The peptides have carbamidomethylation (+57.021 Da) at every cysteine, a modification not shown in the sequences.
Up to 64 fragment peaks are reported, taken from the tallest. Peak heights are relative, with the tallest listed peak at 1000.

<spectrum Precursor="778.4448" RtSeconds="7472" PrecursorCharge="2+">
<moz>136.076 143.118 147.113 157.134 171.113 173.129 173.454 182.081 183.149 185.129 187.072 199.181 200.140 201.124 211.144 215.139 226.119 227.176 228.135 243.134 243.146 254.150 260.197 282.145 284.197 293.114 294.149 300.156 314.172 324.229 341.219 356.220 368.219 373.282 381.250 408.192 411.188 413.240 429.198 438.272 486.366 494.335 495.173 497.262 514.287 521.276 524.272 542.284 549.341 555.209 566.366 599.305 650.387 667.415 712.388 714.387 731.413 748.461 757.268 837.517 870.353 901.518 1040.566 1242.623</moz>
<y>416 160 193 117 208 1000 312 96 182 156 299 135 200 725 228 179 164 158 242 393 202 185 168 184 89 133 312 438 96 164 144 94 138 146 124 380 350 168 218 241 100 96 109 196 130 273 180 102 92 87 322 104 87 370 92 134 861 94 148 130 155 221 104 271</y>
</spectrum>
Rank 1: EGLELLGIPILNKM[Oxidation] (0.99)
Modified residues: oxidation on M14; Elemental formula: C70H122N16O21S; Calculated mass: 1554.8691 Da; Error: +3.8 ppm; Explained intensity: 43%; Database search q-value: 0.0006; Protein's organism: Fusobacterium nucleatum; Precursor neutral mass: 1554.875 Da
Ion assignments: 187.072 is b2, 282.145 is b3-H2O, 284.197 is internal LLG, 294.149 is y2, 300.156 is b3, 324.229 is internal IPI, 341.219 is internal ILN, 356.220 is internal LEL, 381.250 is internal LGIP, 408.192 is y3, 411.188 is b4-H2O, 413.240 is internal GLEL, 429.198 is b4, 438.272 is internal PILN, 514.287 is a5, 521.276 is y4, 524.272 is b5-H2O, 542.284 is b5, 566.366 is internal PILNK, 667.415 is y6-CH4SO, 712.388 is b7, 714.387 is y6-NH3, 731.413 is y6, 837.517 is y8-CH4SO, 901.518 is y8
Further peaks fit a co-eluting peptide: SLISDYEFDILLK/2 at m/z 778.42, with 147.113 is y1, 201.124 is b2, 260.197 is y2, 373.282 is y3, 486.366 is y4, 748.461 is y6, 1040.566 is y8, 1242.623 is y10

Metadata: The material is from Fusobacterium nucleatum subsp. nucleatum ATCC 23726. Sample conditions: strain: ATCC 23726; material: cells; genome: NZ_CP028109.1. Proteolytic enzyme: trypsin. The fragmentation method was HCD, and the measurements were made on Orbitrap Fusion.